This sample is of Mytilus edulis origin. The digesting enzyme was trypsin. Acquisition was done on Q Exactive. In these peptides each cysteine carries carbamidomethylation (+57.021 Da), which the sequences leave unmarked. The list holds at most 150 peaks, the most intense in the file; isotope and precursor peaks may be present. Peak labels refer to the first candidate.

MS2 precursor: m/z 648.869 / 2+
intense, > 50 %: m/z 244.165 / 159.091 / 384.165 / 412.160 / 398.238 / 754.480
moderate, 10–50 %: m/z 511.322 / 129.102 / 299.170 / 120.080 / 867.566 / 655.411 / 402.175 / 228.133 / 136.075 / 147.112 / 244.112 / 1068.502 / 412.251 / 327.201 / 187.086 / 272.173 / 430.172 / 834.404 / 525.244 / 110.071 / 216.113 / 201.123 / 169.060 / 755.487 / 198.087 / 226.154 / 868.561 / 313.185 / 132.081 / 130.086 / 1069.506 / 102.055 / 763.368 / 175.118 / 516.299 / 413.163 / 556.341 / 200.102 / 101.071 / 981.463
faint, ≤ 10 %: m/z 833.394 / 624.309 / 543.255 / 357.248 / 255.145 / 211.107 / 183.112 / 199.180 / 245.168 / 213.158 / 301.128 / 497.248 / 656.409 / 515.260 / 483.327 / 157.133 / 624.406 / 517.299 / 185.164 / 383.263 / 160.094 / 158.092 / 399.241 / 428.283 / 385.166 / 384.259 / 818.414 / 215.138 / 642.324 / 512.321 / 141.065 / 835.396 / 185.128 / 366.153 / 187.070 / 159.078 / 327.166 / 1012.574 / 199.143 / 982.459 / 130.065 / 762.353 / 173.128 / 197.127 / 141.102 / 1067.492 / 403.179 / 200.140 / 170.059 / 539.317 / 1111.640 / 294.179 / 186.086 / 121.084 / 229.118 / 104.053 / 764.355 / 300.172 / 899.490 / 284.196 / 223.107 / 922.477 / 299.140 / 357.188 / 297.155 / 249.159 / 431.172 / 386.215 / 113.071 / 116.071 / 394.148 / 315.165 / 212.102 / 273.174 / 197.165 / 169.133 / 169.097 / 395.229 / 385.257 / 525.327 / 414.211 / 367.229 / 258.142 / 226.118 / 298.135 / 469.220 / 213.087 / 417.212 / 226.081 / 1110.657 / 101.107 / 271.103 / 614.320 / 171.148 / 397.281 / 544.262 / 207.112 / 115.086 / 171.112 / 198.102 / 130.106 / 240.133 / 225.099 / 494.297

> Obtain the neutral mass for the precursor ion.
1295.723 Da. Working: subtract the proton mass 1.00728 from the m/z, then multiply by 2.

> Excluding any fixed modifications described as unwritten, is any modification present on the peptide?
No reportable modification.

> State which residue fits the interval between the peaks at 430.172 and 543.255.
Difference 113.083, in line with leucine or isoleucine (L/I) (residue mass 113.084).

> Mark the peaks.
147.112 y1 +K, 244.165 y2 +P, 357.248 y3 +I, 428.283 y4 +A, 556.341 y5 +Q, 655.411 y6 +V, 754.480 y7 +V, 867.566 y8 +I, 1110.657 y10 +GW, 187.070 b2 +EG, 430.172 b4 +GW, 543.255 b5 +I, 642.324 b6 +V, 129.102 y1-18, 130.086 y1-17, 226.154 y2-18, 539.317 y5-17, 169.060 b2-18, 226.081 b3-18, 412.160 b4-18, 525.244 b5-18, 624.309 b6-18, 922.477 b9-18, 102.055 a1, 159.078 a2, 402.175 a4, 515.260 a5, 299.170 internal-VQA, 301.128 internal-GGW, 313.185 internal-QAI, 327.201 internal-VVQ, 357.188 internal-GWI, 398.238 internal-VVQA, 399.241 internal-WIV, 414.211 internal-GGWI, 101.071 imm Q, 101.107 imm K, 159.091 imm W, 130.106 y1-18 M+1, 160.094 imm W M+1, 245.168 y2 M+1, 300.172 internal-VQA M+1, 403.179 a4 M+1, 413.163 b4-18 M+1, 431.172 b4 M+1, 544.262 b5 M+1, 656.409 y6 M+1, 755.487 y7 M+1

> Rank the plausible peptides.
EGGWIVVQAIPK
Confidence: near certain

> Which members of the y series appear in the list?
y1, y2, y3, y4, y5, y6, y7, y8 and y10.

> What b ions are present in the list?
b2, b4, b5 and b6.